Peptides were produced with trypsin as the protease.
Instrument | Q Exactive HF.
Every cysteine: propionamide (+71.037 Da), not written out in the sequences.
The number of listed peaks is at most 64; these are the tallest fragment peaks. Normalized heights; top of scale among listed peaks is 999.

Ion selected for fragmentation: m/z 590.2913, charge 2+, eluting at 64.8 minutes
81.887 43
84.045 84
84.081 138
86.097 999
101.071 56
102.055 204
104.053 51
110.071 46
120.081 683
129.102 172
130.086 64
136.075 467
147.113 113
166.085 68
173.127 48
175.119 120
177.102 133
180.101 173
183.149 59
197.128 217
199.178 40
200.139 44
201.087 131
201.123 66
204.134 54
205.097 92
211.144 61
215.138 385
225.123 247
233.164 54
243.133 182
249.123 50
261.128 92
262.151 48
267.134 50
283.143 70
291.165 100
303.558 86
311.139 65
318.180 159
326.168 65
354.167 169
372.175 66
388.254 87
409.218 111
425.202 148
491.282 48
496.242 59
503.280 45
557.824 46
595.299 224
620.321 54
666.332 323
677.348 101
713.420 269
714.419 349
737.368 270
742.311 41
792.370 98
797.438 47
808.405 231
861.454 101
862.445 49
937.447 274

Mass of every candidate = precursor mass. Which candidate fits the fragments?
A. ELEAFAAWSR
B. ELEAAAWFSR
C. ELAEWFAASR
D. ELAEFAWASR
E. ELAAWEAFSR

Answer: B
How many b and y ions match? 7 for A, 10 for B, 5 for C, 5 for D and 5 for E.

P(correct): 99%
Fragment ions: immonium E-H2O (84.045); immonium L/I (86.097); a1 (102.055); immonium F (120.081); y1 (175.119); int EA (201.087); a2 (215.138); b2-H2O (225.123); b2 (243.133); y2 (262.151); b3-H2O (354.167); b3 (372.175); y3 (409.218); b4-H2O (425.202); b5-H2O (496.242); y4 (595.299); y5 (666.332); y6 (737.368); y7 (808.405); y8 (937.447)
Likely interfering peptide: GFIM[Oxidation]PLDLGAK [z=2] - y1 (147.113); b2 (205.097); b3 (318.180); y4 (388.254); y5 (503.280); y7 (713.420)